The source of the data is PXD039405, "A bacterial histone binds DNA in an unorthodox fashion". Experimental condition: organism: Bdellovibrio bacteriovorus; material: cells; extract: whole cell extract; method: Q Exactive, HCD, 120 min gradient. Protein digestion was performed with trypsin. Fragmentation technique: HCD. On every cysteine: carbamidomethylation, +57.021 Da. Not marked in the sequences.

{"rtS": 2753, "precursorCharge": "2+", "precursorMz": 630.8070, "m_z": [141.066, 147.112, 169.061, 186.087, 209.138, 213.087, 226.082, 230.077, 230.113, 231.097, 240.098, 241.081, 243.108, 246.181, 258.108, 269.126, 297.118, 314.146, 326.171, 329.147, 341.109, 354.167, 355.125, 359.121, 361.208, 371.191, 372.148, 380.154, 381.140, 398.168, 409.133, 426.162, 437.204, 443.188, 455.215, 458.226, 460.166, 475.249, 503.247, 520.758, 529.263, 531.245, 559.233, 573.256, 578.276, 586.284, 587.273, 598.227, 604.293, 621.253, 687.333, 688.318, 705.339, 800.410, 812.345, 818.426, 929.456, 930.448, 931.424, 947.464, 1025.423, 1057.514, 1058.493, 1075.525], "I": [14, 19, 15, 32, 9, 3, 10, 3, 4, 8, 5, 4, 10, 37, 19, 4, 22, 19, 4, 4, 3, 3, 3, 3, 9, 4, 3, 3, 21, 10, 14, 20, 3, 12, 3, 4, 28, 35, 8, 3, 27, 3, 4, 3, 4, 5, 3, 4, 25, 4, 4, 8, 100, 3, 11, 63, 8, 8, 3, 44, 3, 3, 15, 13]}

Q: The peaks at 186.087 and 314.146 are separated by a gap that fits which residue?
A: The spacing of 128.059 matches glutamine (Q), whose residue mass is 128.059.

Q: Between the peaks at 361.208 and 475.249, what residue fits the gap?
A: Gap 114.041: asparagine (N), residue mass 114.043.

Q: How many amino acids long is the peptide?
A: A total of 11 residues.

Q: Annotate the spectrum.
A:
147.112	y1 +K
246.181	y2 +V
361.208	y3 +D
475.249	y4 +N
604.293	y5 +E
705.339	y6 +T
818.426	y7 +I
947.464	y8 +E
1075.525	y9 +Q
186.087	b2 +AN
314.146	b3 +Q
443.188	b4 +E
458.226	y4-NH3
586.284	y5-H2O
687.333	y6-H2O
688.318	y6-NH3
800.410	y7-H2O
929.456	y8-H2O
930.448	y8-NH3
1057.514	y9-H2O
1058.493	y9-NH3
529.263	y9-H2O^2
169.061	b2-NH3
297.118	b3-NH3
426.162	b4-NH3
213.087	internal TE-H2O
230.077	internal ND
230.113	internal QE-CO
231.097	internal TE
240.098	internal QE-H2O
243.108	internal NQ
258.108	internal QE
329.147	internal NDV
341.109	internal END-H2O
359.121	internal END
371.191	internal QEI
372.148	internal NQE
460.166	internal TEND

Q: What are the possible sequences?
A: ANQEITENDVK
Probability correct: 0.99
Other possibilities: none

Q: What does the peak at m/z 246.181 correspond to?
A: m/z: 246.181 | Ion: y2 | Description: the last 2 residues (VK), charge 1+